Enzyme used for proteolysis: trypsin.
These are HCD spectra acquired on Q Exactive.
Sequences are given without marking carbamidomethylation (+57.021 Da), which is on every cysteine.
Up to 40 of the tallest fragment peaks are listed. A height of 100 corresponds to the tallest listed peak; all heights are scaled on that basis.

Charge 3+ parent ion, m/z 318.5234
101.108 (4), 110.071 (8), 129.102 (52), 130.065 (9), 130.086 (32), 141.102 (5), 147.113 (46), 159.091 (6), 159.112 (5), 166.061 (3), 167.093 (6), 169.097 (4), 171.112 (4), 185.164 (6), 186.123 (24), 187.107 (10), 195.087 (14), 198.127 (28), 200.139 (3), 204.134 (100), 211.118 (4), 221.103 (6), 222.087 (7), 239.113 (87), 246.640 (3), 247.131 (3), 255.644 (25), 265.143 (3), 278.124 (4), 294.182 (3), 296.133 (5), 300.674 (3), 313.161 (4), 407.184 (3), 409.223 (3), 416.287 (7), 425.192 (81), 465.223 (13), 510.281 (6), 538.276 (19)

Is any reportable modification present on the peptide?
No.

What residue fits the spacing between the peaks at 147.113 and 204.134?
The observed gap, 57.021, agrees with the residue mass of glycine (G), 57.021.

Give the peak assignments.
{"y1 +K": 147.113, "y2 +G": 204.134, "y3²⁺ +L": 159.112, "y4 +V": 416.287, "b2 +TH": 239.113, "b3 +W": 425.192, "b4 +L": 538.276, "y1-H2O": 129.102, "y1-NH3": 130.086, "y2-H2O": 186.123, "y2-NH3": 187.107, "b2-H2O": 221.103, "b3-H2O": 407.184, "a2": 211.118, "a4": 510.281, "internal LG": 171.112, "imm. K": 101.108, "imm. H": 110.071, "imm. W": 159.091}

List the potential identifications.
{"THWLVLGK": "very strong, 99%"}

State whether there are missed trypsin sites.
No missed cleavages.

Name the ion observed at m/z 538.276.
m/z 538.276 is b4: the first 4 residues (THWL), charge 1+.

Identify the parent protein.
LOW QUALITY PROTEIN: complement C3 (LOC106586139, A0A1S3PMF1), residues 1200 to 1207.